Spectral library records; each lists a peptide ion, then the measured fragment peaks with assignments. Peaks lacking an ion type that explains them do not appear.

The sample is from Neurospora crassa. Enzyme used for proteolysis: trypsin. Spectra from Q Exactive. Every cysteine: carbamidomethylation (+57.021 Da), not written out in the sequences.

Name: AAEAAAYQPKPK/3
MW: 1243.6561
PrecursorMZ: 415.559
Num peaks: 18
101.072 16 imm Q
102.055 23 imm E
115.087 63 a(2)
129.103 100 y(1)-H2O
130.086 12 y(1)-NH3
136.076 56 imm Y
143.081 50 b(2)
147.113 26 y(1)
214.118 3 int(AAA)
226.155 51 y(2)-H2O
244.134 3 a(3)
244.166 55 y(2)
254.114 8 b(3)-H2O
272.124 13 b(3)
372.260 3 y(3)
469.315 31 y(4)
580.347 13 y(5)-NH3
760.441 10 y(6)
ID confidence: 99%

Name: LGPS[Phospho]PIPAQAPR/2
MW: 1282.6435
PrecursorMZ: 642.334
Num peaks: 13
101.071 10 imm Q
112.088 14 imm R-NH3
143.118 10 a(2)
171.113 13 b(2)
175.119 48 y(1)
255.145 12 y(2)-NH3
272.172 47 y(2)
320.183 21 y(6) 2+
337.188 15 b(4)-H3PO4
343.208 11 y(3)
459.761 12 y(9)-H3PO4 2+
639.358 100 y(6)
849.499 34 y(8)
ID confidence: 90%

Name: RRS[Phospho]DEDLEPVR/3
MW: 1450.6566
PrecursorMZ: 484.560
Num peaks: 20
102.056 25 imm E
112.087 18 imm R-NH3
157.109 12 b(2) 2+
158.091 14 y(1)-NH3
175.119 100 y(1)
186.125 9 y(3) 2+
191.619 15 b(3)-H3PO4 2+
240.607 11 b(3) 2+
249.133 31 b(4)-H3PO4 2+
298.121 27 b(4) 2+
354.216 14 y(3)-NH3
362.643 10 b(5) 2+
371.168 25 b(6)-H3PO4 2+
371.241 55 y(3)
420.156 27 b(6) 2+
451.901 19 p-H3PO4 3+
492.230 11 b(8)-H3PO4 2+
500.284 11 y(4)
613.370 23 y(5)
728.403 10 y(6)
ID confidence: 99%